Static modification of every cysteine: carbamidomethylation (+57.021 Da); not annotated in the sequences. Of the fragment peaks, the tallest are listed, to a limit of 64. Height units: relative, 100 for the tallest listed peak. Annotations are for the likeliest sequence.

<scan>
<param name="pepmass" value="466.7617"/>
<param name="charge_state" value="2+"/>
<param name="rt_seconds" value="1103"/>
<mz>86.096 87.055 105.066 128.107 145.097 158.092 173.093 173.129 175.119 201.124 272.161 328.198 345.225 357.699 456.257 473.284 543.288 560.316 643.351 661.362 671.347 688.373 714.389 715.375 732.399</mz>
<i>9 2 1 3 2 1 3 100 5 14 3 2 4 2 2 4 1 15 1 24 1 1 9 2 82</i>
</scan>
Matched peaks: 175.119 (y_1+ +R); 345.225 (y_3+ +GL); 473.284 (y_4+ +Q); 560.316 (y_5+ +S); 661.362 (y_6+ +T); 732.399 (y_7+ +A); 201.124 (b_2+ +SI); 272.161 (b_3+ +A); 158.092 (y_1-NH3+); 328.198 (y_3-NH3+); 456.257 (y_4-NH3+); 543.288 (y_5-NH3+); 643.351 (y_6-H2O+); 714.389 (y_7-H2O+); 715.375 (y_7-NH3+); 357.699 (y_7-H2O++); 173.129 (a_2+); 145.097 (AT-CO internal); 173.093 (AT internal); 86.096 (imm. L/I)
Peptide call: SIATSQGLR
P(correct): 99%
Calculated mass: 931.5087 Da
Bonds covered: 6 of 8
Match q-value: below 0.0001
Measured neutral mass: 931.509 Da
Stretches of unproven order: S1-I2, G7-L8

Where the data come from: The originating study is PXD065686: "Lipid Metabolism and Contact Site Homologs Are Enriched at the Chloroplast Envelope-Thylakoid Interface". Sample: Lathyrus oleraceus. Conditions of this sample: material: chloroplast membrane fraction; extract: sucrose gradient membrane fraction, in-gel tryptic digest. Enzyme: trypsin. Tandem mass spectra were obtained on Orbitrap Eclipse.